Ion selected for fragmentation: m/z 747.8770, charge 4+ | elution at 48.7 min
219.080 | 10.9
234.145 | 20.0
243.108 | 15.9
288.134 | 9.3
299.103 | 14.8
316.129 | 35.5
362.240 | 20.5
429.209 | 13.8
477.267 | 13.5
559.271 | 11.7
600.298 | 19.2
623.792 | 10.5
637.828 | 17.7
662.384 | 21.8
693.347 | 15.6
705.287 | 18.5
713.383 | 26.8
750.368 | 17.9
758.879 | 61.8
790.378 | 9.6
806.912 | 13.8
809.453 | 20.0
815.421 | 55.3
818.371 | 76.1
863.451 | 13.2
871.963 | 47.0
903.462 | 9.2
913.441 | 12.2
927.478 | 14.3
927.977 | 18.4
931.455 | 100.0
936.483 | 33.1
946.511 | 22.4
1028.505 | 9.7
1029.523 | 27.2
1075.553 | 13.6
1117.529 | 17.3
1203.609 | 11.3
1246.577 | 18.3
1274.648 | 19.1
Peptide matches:
- SMGGKEDLIWELLNQAQEHFGKDKSK (99%)
PTMs: none
Elemental formula: C131H206N36O42S
Calculated monoisotopic mass: 2987.4811 Da
Backbone bonds with an ion: 17 of 25
Protein match: Serotransferrin (TF, P02787)
Species: Homo sapiens
Peak assignments: y2+ +SK at 234.15; y3+ +K at 362.24; y4+ +D at 477.27; y6+ +GK at 662.38; y7+ +F at 809.45; y8+ +H at 946.51; y9+ +E at 1075.55; y10+ +Q at 1203.61; y11+ +A at 1274.65; y11++ at 637.83; y13++ +NQ at 758.88; y14++ +L at 815.42; y15++ +L at 871.96; y16++ +E at 936.48; y17++ +W at 1029.52; b2+ +SM at 219.08; b7+ at 705.29; b8+ +L at 818.37; b9+ +I at 931.46; b10+ +W at 1117.53; b10++ at 559.27; b11+ +E at 1246.58; b11++ at 623.79; y12-NH3++ at 693.35; y13-NH3++ at 750.37; y14-NH3++ at 806.91; y15-NH3++ at 863.45; y16-H2O++ at 927.48; y16-NH3++ at 927.98; b9-H2O+ at 913.44; a8+ at 790.38; a9+ at 903.46; int NQ at 243.11; int WE-CO at 288.13; int WE at 316.13

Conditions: The sample was prepared from Homo sapiens. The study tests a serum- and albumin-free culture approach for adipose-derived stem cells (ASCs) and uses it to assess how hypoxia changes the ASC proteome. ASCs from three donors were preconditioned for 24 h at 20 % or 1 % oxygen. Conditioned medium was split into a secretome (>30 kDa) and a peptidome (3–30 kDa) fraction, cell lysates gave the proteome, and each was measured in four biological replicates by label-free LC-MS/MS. Conditioned medium fractionated with 30 kDa and 3 kDa spin filters; cell lysate short SDS-PAGE and in-gel digestion; nanoUPLC C18 reversed phase coupled to a Q Exactive Plus, positive mode, top-12 HCD, label-free. Recorded for this sample: strain: primary adipose-derived stem cells; medium: StemPro E8 serum- and albumin-free medium; time: 24 h preconditioning; method: nanoUPLC C18 reversed phase, Q Exactive Plus, positive mode, label-free. Peptides were generated by digestion with trypsin. Fragmentation mode: HCD.